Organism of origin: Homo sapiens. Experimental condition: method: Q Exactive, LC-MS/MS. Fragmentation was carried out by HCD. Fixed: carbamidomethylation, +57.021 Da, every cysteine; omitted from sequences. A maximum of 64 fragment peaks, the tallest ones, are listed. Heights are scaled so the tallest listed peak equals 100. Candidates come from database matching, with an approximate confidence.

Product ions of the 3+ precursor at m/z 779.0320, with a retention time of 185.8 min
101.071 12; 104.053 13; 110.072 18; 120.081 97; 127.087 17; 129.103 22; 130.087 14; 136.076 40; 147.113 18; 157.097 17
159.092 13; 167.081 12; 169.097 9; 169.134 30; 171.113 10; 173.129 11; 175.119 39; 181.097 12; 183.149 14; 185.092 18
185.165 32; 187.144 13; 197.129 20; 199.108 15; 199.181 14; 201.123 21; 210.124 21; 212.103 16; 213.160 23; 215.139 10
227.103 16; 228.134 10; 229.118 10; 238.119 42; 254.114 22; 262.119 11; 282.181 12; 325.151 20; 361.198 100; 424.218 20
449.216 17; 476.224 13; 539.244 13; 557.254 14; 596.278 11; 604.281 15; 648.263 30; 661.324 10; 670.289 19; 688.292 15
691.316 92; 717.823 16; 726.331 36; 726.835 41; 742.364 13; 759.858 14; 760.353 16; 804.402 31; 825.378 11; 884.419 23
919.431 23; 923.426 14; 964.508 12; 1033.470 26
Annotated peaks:
175.119 → y1
361.198 → y2
476.224 → y3
604.281 → y4
691.316 → y5
804.402 → y6
919.431 → y7
1033.470 → y8
726.331 → y12 2+
557.254 → b6
688.292 → b7
884.419 → b9
717.823 → y12-NH3 2+
325.151 → b4-H2O
424.218 → b5-H2O
539.244 → b6-H2O
670.289 → b7-H2O
157.097 → int(PS-CO)
167.081 → int(PS-H2O)
169.134 → int(PV-CO)
171.113 → int(PT-CO)
173.129 → int(TV-CO)
181.097 → int(PT-H2O)
185.092 → int(PS)
197.129 → int(PV)
199.108 → int(PT)
201.123 → int(TV)
229.118 → int(DI)
262.119 → int(FN)
648.263 → int(PSSFND)
101.071 → Imm-Q
104.053 → Imm-M
120.081 → Imm-F
159.092 → Imm-W
726.835 → y12 2+ 13C
ID: SGPTVDMPVPSSFNDISQDWR (confidence 99%)
Modified residues: none | Formula: C101H151N27O35S | Theoretical neutral mass: 2334.0587 Da | Matched intensity: 64% | Species: Homo sapiens | Residues the ladder does not order: S1-D6, P8-V9, P10-F13